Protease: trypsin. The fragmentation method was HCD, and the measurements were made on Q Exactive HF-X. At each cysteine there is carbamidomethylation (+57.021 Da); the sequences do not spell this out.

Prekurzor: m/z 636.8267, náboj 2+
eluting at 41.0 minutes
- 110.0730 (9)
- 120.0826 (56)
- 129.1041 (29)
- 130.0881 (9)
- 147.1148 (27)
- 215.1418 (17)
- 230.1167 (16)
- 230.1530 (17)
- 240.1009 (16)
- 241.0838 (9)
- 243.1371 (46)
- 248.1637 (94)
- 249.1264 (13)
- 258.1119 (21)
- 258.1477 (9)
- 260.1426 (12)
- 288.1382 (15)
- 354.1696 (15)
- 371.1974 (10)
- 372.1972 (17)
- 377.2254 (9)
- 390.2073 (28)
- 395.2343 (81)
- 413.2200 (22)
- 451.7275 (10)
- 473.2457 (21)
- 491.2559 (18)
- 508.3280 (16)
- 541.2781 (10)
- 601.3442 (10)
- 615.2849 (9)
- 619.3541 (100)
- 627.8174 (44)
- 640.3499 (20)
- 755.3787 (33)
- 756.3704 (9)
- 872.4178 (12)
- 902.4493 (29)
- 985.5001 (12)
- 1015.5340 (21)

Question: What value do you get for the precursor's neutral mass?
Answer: (m/z − 1.00728) × 2 = 1271.639 Da.

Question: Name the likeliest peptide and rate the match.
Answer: QELFDVQHEK
Reliability: 99%

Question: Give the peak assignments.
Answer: 147.1148 (y1) | 413.2200 (y3) | 541.2781 (y4) | 640.3499 (y5) | 755.3787 (y6) | 902.4493 (y7) | 451.7275 (y7++) | 1015.5340 (y8) | 258.1119 (b2) | 371.1974 (b3) | 129.1041 (y1-H2O) | 130.0881 (y1-NH3) | 258.1477 (y2-H2O) | 240.1009 (b2-H2O) | 241.0838 (b2-NH3) | 354.1696 (b3-NH3) | 615.2849 (b5-H2O) | 230.1167 (a2) | 627.8174 (p-H2O++) | 215.1418 (internal-EL-CO) | 243.1371 (internal-EL) | 372.1972 (internal-ELF-H2O) | 390.2073 (internal-ELF) | 110.0730 (H immonium) | 120.0826 (F immonium)

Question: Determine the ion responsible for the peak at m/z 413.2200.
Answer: Peak m/z 413.2200 -> y3: the last 3 residues (HEK), charge 1+.

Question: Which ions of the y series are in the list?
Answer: y1, y3, y4, y5, y6, y7 and y8.

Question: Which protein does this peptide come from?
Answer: Formate acetyltransferase (pflB, A0AAW8RFT6, Carnobacterium divergens), residues 51 to 60 (shared; other genes: 1).